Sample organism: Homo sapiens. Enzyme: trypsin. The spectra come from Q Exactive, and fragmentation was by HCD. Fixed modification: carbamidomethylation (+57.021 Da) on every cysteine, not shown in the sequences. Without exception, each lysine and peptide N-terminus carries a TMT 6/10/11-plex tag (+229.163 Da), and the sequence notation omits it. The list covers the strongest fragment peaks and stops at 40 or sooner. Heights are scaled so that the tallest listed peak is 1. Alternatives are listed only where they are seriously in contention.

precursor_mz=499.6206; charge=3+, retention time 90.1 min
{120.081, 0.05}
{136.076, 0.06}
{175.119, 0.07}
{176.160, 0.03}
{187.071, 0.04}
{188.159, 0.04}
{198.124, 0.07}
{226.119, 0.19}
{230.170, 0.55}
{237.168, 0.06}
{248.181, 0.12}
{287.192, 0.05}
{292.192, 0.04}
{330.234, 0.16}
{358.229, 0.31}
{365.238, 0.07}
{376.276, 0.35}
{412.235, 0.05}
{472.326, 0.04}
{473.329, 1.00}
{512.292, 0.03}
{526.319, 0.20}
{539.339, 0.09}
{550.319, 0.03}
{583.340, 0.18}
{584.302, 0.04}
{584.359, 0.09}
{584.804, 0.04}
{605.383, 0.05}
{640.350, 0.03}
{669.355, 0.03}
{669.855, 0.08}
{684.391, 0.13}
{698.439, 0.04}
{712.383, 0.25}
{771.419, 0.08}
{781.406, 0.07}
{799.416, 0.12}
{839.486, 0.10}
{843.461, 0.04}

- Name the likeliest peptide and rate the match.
  GAPAGESPQPK 99%

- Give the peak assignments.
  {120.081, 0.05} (none)
{136.076, 0.06} (none)
{175.119, 0.07} (none)
{176.160, 0.03} (none)
{187.071, 0.04} (internal GE)
{188.159, 0.04} (none)
{198.124, 0.07} (internal PQ-28)
{226.119, 0.19} (internal PQ)
{230.170, 0.55} (tag ion)
{237.168, 0.06} (y2^2)
{248.181, 0.12} (none)
{287.192, 0.05} (b1)
{292.192, 0.04} (none)
{330.234, 0.16} (a2)
{358.229, 0.31} (b2)
{365.238, 0.07} (none)
{376.276, 0.35} (y1)
{412.235, 0.05} (none)
{472.326, 0.04} (none)
{473.329, 1.00} (y2)
{512.292, 0.03} (none)
{526.319, 0.20} (b4)
{539.339, 0.09} (none)
{550.319, 0.03} (none)
{583.340, 0.18} (b5)
{584.302, 0.04} (none)
{584.359, 0.09} (y3-17)
{584.804, 0.04} (none)
{605.383, 0.05} (none)
{640.350, 0.03} (none)
{669.355, 0.03} (none)
{669.855, 0.08} (none)
{684.391, 0.13} (a6)
{698.439, 0.04} (y4)
{712.383, 0.25} (b6)
{771.419, 0.08} (a7)
{781.406, 0.07} (b7-18)
{799.416, 0.12} (b7)
{839.486, 0.10} (none)
{843.461, 0.04} (none)

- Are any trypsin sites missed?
  Missed sites: 0.

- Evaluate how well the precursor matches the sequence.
  The theoretical m/z is 499.6206, which gives an error of 0.0 ppm.

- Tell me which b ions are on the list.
  b1, b2, b4, b5, b6 and b7.

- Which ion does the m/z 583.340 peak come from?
  The identity of the m/z 583.340 peak is b5: the first 5 residues (GAPAG), charge 1+.